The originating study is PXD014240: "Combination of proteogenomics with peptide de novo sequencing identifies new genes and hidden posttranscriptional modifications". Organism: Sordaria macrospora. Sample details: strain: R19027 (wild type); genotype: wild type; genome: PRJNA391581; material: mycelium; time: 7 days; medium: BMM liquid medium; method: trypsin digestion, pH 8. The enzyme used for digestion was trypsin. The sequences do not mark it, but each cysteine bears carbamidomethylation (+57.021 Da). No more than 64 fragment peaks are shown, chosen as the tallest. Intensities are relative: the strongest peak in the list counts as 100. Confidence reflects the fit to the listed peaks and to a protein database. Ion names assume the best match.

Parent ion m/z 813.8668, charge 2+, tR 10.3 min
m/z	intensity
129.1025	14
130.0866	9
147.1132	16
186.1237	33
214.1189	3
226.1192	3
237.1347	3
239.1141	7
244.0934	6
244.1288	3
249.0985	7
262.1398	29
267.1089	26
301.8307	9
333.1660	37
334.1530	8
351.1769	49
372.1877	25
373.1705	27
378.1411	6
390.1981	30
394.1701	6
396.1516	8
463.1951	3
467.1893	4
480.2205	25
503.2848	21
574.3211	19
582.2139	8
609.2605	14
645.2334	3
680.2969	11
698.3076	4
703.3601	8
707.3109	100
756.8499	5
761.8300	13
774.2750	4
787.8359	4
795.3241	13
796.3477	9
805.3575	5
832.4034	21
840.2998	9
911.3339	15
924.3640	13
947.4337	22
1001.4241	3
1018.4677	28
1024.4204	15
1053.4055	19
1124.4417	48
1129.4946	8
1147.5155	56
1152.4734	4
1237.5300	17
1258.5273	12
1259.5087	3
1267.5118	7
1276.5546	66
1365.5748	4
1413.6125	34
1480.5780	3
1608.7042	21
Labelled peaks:
147.1132,y1
262.1398,y2
390.1981,y3
503.2848,y4
574.3211,y5
703.3601,y6
832.4034,y7
947.4337,y8
1018.4677,y9
1147.5155,y10
1276.5546,y11
1413.6125,y12
707.3109,y12^2
756.8499,y13^2
214.1189,b2
351.1769,b3
480.2205,b4
609.2605,b5
680.2969,b6
795.3241,b7
924.3640,b8
1053.4055,b9
1124.4417,b10
1237.5300,b11
1365.5748,b12
129.1025,y1-18
130.0866,y1-17
244.1288,y2-18
372.1877,y3-18
373.1705,y3-17
1129.4946,y10-18
1258.5273,y11-18
1259.5087,y11-17
698.3076,y12-18^2
333.1660,b3-18
334.1530,b3-17
463.1951,b4-17
186.1237,a2
805.3575,prec-17^2
237.1347,int. VH
239.1141,int. HE-28
244.0934,int. QD
249.0985,int. HE-18
267.1089,int. HE
378.1411,int. HEE-18
396.1516,int. HEE
467.1893,int. HEEA
Potential peptides:
* NVHEEADEEAIQDK (firm, 99%)
Mods: none; Elemental formula: C66H103N19O29; Monoisotopic mass: 1625.7169 Da; Precursor error: +1.3 ppm; Bond coverage: 13 of 13; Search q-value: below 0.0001; Protein match: RRM domain-containing protein (SMACR_02945, A0A8S8ZZM1); Protein's organism: Sordaria macrospora; Neutral mass: 1625.719 Da